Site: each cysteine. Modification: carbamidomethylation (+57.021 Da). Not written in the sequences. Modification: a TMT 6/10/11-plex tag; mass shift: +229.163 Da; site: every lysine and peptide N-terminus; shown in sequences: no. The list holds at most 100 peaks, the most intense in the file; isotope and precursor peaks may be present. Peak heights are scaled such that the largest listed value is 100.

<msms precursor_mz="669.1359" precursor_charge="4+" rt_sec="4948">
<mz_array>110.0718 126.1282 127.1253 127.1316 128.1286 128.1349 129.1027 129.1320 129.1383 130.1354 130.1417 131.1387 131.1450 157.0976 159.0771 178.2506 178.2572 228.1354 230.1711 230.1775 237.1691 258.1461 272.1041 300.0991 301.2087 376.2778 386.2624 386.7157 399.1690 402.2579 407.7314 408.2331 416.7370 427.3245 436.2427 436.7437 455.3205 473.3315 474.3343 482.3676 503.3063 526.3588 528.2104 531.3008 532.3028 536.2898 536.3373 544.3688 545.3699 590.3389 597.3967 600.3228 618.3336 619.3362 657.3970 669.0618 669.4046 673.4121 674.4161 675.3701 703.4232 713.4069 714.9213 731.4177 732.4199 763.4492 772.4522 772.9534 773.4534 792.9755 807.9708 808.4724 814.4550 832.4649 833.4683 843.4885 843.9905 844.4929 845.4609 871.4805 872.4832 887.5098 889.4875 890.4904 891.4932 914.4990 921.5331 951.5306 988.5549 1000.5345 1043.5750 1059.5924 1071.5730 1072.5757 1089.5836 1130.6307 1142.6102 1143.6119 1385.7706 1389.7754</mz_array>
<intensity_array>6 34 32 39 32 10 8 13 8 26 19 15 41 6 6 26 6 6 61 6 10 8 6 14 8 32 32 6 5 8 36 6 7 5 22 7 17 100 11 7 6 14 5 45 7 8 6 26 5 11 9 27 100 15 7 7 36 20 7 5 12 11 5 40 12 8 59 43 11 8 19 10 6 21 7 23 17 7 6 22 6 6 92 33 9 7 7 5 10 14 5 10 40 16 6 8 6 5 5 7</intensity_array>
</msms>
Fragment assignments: 126.13 (tag reporter) | 127.13 (tag reporter) | 127.13 (tag reporter) | 128.13 (tag reporter) | 128.13 (tag reporter) | 129.10 (GV-CO internal) | 129.13 (tag reporter) | 129.14 (tag reporter) | 130.14 (tag reporter) | 130.14 (tag reporter) | 131.14 (tag reporter) | 131.15 (tag reporter) | 157.10 (GV internal) | 159.08 (TG internal) | 228.14 (GVA internal) | 230.17 (intact tag) | 237.17 (y2++) | 258.15 (TGV internal) | 301.21 (b1+) | 376.28 (y1+) | 402.26 (b2+) | 455.32 (y2-H2O+) | 473.33 (y2+) | 474.33 (y2+ 13C) | 503.31 (a3+) | 526.36 (y3-H2O+) | 531.30 (b3+) | 532.30 (b3+ 13C) | 536.29 (y7-H2O++) | 544.37 (y3+) | 545.37 (y3+ 13C) | 590.34 (a4+) | 597.40 (AAPK internal) | 600.32 (b4-H2O+) | 618.33 (b4+) | 619.34 (b4+ 13C) | 657.40 (PKW[+15.9949] internal) | 673.41 (y4+) | 674.42 (y4+ 13C) | 675.37 (KW[+15.9949]D internal) | 703.42 (a5+) | 713.41 (b5-H2O+) | 714.92 (y8-H2O++) | 731.42 (b5+) | 732.42 (b5+ 13C) | 763.45 (y9-H2O++) | 772.45 (y9++) | 772.95 (y9++ 13C) | 773.45 (y9++ 13C2) | 792.98 (b12++) | 807.97 (y10++) | 808.47 (y10++ 13C) | 814.46 (b6-H2O+) | 832.46 (b6+) | 833.47 (b6+ 13C) | 843.49 (y11++) | 843.99 (y11++ 13C) | 844.49 (y11++ 13C2) | 871.48 (b7-H2O+) | 872.48 (b7-H2O+ 13C) | 887.51 (y6+) | 889.49 (b7+) | 890.49 (b7+ 13C) | 891.49 (b7+ 13C2) | 921.53 (y13++) | 951.53 (b14++) | 988.55 (b8+) | 1000.53 (PKW[+15.9949]DVE internal) | 1059.59 (b9+) | 1071.57 (y7-H2O+) | 1072.58 (y7-H2O+ 13C) | 1089.58 (y7+) | 1130.63 (b10+)
Likeliest peptide: ATESITGVAAPKW[+15.9949]DVEAPK
How sure: fairly confident
Runners-up: none
Modified residues: oxidation on W13
Formula: C112[13C]12H200N25[15N]3O36
Monoisotopic mass: 2672.4994 Da
Precursor error: +5.7 ppm
Backbone bonds with an ion: 17 of 18
Protein: nitrite reductase (cytochrome; ammonia-forming) (Dhaf_4234, B8FUH1)
Location: 398-416
Order not fixed by the main ion series: P11-K12

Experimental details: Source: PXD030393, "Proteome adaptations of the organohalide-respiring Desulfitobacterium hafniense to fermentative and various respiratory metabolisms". The sample comes from Desulfitobacterium hafniense DCB-2. The peptides come from proteins digested with trypsin. Tandem mass spectra were obtained on Orbitrap Fusion Lumos by means of HCD fragmentation.